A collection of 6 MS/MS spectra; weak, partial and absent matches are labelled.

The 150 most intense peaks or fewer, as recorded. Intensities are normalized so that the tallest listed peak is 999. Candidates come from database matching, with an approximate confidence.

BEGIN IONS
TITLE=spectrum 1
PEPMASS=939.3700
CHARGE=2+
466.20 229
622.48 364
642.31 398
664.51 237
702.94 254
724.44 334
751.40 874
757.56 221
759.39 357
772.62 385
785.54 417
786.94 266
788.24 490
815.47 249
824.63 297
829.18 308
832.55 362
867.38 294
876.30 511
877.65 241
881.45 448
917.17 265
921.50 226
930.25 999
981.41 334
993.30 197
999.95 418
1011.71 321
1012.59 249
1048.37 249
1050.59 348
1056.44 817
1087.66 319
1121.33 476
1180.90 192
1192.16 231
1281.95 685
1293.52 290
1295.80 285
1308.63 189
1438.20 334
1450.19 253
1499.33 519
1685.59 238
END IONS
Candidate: S[+79.9663]TSS[+79.9663]SFADLAETAAFGR (15%); alternatively S[+79.9663]TS[+79.9663]SSFADLAETAAFGR (15%); alternatively STS[+79.9663]S[+79.9663]SFADLAETAAFGR (10%); alternatively S[+79.9663]TSSS[+79.9663]FADLAETAAFGR (10%); alternatively other (50%)
The site of the modification is ambiguous.
What each peak is for the first candidate: 622.48 (y6), 751.40 (y7), 930.25 (prec-H2O++), 1050.59 (y10), 1056.44 (b9), 1121.33 (y11), 1499.33 (b14), 1685.59 (b16-H2O)

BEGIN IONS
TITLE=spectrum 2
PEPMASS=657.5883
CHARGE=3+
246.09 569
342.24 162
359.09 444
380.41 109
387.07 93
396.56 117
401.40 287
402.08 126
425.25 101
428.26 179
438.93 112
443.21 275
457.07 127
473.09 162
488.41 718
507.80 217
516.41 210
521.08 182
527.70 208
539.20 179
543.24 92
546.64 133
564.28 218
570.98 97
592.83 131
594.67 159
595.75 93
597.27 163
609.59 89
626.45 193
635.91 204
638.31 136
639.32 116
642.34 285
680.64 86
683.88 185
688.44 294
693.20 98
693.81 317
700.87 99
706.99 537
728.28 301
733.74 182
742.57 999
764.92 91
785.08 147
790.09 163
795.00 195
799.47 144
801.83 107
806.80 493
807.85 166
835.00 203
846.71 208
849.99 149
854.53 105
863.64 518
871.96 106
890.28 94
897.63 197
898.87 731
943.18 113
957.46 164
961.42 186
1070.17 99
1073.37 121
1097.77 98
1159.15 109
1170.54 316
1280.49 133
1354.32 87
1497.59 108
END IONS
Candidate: DLS[+79.9663]AM[+15.9949]S[+79.9663]MEELEAELAR (60%); alternatively DLS[+79.9663]AMS[+79.9663]M[+15.9949]EELEAELAR (35%)
The site of the modification is ambiguous.
What each peak is for the first candidate: 246.09 (y2), 342.24 (y3-NH3 or b6-H3PO4++), 359.09 (y3), 401.40 (y7++), 488.41 (y4), 516.41 (b5-H3PO4), 642.34 (b10++), 688.44 (y6), 706.99 (b11++), 742.57 (b12++), 806.80 (b13++), 849.99 (b15-H3PO4++), 854.53 (b14-H2O++), 863.64 (b14++), 871.96 (y14++), 898.87 (b15++), 1170.54 (b9)

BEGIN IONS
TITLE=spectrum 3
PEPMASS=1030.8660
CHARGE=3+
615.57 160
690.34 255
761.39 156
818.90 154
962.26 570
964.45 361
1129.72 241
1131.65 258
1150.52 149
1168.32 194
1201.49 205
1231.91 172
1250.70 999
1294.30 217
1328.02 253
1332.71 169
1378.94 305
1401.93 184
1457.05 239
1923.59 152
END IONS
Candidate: VTQQSALSS[+79.9663]VSPLLPLEENTLIVSELDK (15%); alternatively VTQQSALS[+79.9663]SVSPLLPLEENTLIVSELDK (15%); alternatively VTQQS[+79.9663]ALSSVSPLLPLEENTLIVSELDK (10%); alternatively VTQQSALSSVS[+79.9663]PLLPLEENTLIVSELDK (10%); alternatively other (50%)
The site of the modification is ambiguous.
What each peak is for the first candidate: 615.57 (b6), 690.34 (y6), 962.26 (y17++), 964.45 (b9-H2O), 1129.72 (y20-H2O++), 1131.65 (y10), 1150.52 (b11-H2O), 1168.32 (b11), 1201.49 (b22++ or b23-H3PO4++), 1250.70 (b23++), 1294.30 (b24++), 1332.71 (y25-H3PO4++), 1378.94 (b13)

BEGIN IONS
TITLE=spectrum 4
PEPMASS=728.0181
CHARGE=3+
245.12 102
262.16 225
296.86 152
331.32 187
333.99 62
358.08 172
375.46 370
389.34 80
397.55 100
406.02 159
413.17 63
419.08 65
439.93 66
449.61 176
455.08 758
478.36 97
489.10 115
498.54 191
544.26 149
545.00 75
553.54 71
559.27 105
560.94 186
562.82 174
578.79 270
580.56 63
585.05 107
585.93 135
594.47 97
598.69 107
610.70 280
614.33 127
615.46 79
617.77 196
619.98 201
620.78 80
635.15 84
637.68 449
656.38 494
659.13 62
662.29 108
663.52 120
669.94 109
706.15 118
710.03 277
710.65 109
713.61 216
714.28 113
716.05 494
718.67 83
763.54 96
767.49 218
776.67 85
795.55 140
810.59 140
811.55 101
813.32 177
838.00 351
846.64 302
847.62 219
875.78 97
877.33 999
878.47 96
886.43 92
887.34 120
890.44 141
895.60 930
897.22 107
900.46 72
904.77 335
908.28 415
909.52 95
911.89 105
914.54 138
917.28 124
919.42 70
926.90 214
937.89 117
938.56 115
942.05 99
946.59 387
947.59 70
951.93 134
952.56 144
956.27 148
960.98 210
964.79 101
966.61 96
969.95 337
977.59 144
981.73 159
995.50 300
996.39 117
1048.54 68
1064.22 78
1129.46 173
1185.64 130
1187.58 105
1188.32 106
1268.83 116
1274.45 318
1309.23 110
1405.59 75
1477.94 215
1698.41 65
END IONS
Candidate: FNLPDSSGGALQSPTLS[+79.9663]VSPK (45%); alternatively FNLPDSSGGALQSPTLSVS[+79.9663]PK (30%); alternatively FNLPDSSGGALQSPT[+79.9663]LSVSPK (20%)
The site of the modification is ambiguous.
What each peak is for the first candidate: 245.12 (b2-NH3), 262.16 (b2), 331.32 (y3), 375.46 (b3), 413.17 (y4-NH3), 498.54 (y9++), 553.54 (y10-H2O++), 594.47 (b12++), 637.68 (b13++), 656.38 (b6-H2O), 706.15 (y15-H3PO4++), 810.59 (y8-H3PO4), 877.33 (b17++ or b18-H3PO4++), 890.44 (y8-H2O), 895.60 (y18-H2O++), 904.77 (y18++), 908.28 (y8), 926.90 (b18++), 946.59 (b10), 947.59 (b10 iso1), 960.98 (y19++ or b19-H2O++), 969.95 (b19++), 995.50 (y9), 996.39 (y9 iso1), 1187.58 (b12), 1274.45 (b13)

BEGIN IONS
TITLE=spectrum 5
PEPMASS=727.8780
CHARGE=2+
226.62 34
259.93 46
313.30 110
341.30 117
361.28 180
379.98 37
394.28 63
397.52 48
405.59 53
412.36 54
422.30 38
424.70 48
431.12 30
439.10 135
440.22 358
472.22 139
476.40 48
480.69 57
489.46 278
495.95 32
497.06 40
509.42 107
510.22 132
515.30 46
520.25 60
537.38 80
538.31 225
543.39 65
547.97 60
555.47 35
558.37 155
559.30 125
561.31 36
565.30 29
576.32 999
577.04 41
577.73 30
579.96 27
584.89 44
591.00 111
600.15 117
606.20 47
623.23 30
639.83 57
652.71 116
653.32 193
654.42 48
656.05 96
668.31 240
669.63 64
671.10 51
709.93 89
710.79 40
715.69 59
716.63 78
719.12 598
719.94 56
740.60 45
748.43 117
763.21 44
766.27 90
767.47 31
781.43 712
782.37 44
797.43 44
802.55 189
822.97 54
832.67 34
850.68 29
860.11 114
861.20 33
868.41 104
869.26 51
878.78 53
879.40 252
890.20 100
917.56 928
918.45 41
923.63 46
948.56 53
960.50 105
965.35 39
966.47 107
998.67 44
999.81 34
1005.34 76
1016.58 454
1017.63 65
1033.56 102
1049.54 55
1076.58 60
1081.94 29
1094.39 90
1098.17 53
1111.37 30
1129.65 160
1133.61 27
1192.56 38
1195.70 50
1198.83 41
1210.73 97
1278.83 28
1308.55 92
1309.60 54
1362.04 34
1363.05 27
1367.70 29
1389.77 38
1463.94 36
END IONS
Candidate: SAS[+79.9663]LVDIISQTLK (50%); alternatively S[+79.9663]ASLVDIISQTLK (50%)
The site of the modification is ambiguous.
What each peak is for the first candidate: 341.30 (b4-H3PO4), 361.28 (y3), 439.10 (b4), 440.22 (b5-H3PO4), 472.22 (y4-NH3), 489.46 (y4), 510.22 (a5), 520.25 (b5-H2O), 538.31 (b5), 558.37 (y5-H2O), 576.32 (y5), 600.15 (y11-H3PO4++), 653.32 (b6), 654.42 (b6 iso1), 668.31 (b7-H3PO4), 719.12 (prec-H2O++), 748.43 (b7-H2O), 766.27 (b7), 767.47 (b7 iso1), 781.43 (b8-H3PO4), 782.37 (b8-H3PO4 iso1), 802.55 (y7), 868.41 (b9-H3PO4), 869.26 (b9-H3PO4 iso1), 879.40 (b8), 917.56 (y8), 918.45 (y8 iso1), 948.56 (b9-H2O), 966.47 (b9), 998.67 (y9-H2O), 999.81 (y9-H2O iso1), 1016.58 (y9), 1017.63 (y9 iso1), 1076.58 (b10-H2O), 1094.39 (b10), 1129.65 (y10), 1195.70 (b11), 1198.83 (y11-H3PO4), 1210.73 (b12-H3PO4), 1308.55 (b12), 1309.60 (b12 iso1), 1367.70 (y12)

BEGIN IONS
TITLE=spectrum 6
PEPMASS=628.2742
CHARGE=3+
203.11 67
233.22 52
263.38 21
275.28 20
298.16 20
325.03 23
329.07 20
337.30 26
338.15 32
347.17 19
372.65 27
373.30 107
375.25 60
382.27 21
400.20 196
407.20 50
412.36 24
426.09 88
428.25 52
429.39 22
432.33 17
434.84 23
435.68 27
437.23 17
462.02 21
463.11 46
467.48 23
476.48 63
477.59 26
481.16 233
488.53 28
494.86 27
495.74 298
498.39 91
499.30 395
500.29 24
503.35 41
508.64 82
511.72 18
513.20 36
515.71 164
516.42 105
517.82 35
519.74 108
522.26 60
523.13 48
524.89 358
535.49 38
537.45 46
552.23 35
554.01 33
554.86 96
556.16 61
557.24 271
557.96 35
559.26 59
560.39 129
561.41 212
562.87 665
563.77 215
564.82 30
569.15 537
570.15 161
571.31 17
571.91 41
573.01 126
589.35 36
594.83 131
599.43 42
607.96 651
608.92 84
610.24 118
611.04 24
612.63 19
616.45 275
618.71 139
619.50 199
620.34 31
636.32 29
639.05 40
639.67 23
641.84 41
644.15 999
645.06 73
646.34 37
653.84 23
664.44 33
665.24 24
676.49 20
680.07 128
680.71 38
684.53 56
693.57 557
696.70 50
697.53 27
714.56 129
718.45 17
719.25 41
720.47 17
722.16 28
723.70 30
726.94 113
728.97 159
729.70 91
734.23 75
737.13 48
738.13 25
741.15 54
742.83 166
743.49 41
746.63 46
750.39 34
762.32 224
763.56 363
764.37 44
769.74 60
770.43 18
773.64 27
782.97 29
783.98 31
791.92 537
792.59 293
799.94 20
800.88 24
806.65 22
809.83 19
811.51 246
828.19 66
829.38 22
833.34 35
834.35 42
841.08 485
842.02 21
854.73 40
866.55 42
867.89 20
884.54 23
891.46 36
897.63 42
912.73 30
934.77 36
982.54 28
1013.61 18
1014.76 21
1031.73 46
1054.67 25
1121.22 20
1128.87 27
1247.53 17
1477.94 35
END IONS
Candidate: TTGS[+79.9663]AVAS[+79.9663]PTTGYRPTR (85%); alternatively TTGS[+79.9663]AVASPT[+79.9663]TGYRPTR (10%)
The site of the modification is ambiguous.
Chemical formula: C72H121N23O32P2
Backbone bonds with an ion: 9 of 16
What each peak is for the first candidate: 203.11 (b2), 329.07 (b4-H3PO4), 373.30 (y3), 400.20 (b5-H3PO4), 426.09 (y7++), 498.39 (b5), 499.30 (b6-H3PO4), 500.29 (b6-H3PO4 iso1), 524.89 (y9++), 594.83 (y16+++ or y11-H3PO4++), 607.96 (y10++), 644.15 (y11++), 680.07 (y13-H3PO4++), 693.57 (y12++), 728.97 (y13++), 763.56 (y14-H3PO4++), 791.92 (y15-H3PO4++), 834.35 (b9-H3PO4), 841.08 (y15++), 891.46 (y16++)

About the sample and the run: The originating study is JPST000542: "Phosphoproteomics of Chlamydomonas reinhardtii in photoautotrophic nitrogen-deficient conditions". The proteins were cleaved with trypsin. Mass spectrometer used: LTQ Orbitrap. Expect fragment mass errors of up to 0.5 m/z.